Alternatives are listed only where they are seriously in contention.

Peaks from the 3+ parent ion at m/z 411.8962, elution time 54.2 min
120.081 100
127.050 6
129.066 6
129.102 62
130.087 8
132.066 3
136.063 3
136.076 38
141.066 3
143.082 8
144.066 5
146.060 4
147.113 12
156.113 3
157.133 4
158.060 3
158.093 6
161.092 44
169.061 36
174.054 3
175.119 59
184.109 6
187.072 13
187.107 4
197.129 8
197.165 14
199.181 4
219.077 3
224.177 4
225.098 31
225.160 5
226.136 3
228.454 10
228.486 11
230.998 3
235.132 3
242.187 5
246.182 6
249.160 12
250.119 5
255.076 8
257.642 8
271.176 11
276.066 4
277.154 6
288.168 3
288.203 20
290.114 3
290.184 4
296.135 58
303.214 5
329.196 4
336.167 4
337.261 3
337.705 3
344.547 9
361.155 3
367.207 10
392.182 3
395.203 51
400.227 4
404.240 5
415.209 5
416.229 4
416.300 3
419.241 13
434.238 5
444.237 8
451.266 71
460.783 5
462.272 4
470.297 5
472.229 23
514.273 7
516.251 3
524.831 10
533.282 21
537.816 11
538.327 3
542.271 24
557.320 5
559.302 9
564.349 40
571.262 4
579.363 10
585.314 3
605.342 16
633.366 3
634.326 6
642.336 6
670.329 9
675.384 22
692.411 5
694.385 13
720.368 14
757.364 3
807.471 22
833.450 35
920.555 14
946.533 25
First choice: SHAVFQIYLR [near certain]
Modifications: none
Monoisotopic mass: 1232.6666 Da
Mass error: +0.1 ppm
Backbone bonds with an ion: 8 of 9
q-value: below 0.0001
Source protein: Kinesin-like protein KIF18A (KIF18A, Q8NI77)
Position in protein: 228-237
Protein's organism: Homo sapiens
Observed mass: 1232.667 Da
Peak identities: 175.12 is y_1 | 288.20 is y_2 | 451.27 is y_3 | 226.14 is y_3++ | 564.35 is y_4 | 692.41 is y_5 | 225.10 is b_2 | 296.14 is b_3 | 395.20 is b_4 | 542.27 is b_5 | 670.33 is b_6 | 158.09 is y_1-NH3 | 271.18 is y_2-NH3 | 434.24 is y_3-NH3 | 675.38 is y_5-NH3 | 367.21 is a_4 | 514.27 is a_5 | 642.34 is a_6 | 249.16 is internal IY-CO | 277.15 is internal IY | 120.08 is imm. F | 136.08 is imm. Y

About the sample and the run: The sample under study is from Homo sapiens. Recorded for this sample: strain: HEK-293T; material: nuclear extract; extract: mNeonGreen-Trap immunoprecipitation. Digestion was done with trypsin. The spectra come from Orbitrap Exploris 480, and fragmentation was by HCD.